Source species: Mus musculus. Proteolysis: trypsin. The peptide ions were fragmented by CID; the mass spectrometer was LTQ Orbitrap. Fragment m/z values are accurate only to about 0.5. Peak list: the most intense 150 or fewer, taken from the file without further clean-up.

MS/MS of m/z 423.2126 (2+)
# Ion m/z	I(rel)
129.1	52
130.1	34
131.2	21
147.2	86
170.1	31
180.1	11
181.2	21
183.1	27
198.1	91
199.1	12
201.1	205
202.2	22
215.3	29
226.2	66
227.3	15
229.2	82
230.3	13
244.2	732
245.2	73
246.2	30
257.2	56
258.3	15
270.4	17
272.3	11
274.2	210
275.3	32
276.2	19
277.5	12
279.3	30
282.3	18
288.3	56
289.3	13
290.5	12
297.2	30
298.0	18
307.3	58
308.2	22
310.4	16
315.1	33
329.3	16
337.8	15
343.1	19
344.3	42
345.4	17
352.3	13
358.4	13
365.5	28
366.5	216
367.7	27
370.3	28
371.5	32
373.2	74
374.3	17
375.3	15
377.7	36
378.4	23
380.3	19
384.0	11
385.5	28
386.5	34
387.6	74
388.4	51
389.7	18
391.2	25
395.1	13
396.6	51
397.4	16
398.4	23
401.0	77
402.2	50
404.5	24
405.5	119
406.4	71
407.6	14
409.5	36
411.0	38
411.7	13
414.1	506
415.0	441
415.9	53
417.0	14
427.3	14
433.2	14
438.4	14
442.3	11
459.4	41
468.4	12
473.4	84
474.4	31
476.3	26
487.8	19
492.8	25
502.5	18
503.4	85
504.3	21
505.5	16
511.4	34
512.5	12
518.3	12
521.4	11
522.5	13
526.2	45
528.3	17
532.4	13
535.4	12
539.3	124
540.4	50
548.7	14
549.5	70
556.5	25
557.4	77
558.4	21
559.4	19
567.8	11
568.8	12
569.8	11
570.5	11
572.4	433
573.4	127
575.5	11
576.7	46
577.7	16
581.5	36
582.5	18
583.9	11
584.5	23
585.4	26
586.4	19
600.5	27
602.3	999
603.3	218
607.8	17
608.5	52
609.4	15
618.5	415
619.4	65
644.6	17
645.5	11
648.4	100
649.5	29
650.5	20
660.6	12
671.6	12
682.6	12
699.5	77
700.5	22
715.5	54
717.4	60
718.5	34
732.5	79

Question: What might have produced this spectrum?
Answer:
- LC(+57.02)VNDPK (prob. 90%)

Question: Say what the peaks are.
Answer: 147.2 (y1 +K) | 244.2 (y2 +P) | 473.4 (y4 +ND) | 572.4 (y5 +V) | 274.2 (b2 +LC(+57.02)) | 373.2 (b3 +V) | 602.3 (b5 +ND) | 585.4 (b5-NH3) | 414.1 (p-H2O++) | 374.3 (b3 M+1) | 474.4 (y4 M+1) | 573.4 (y5 M+1) | 603.3 (b5 M+1)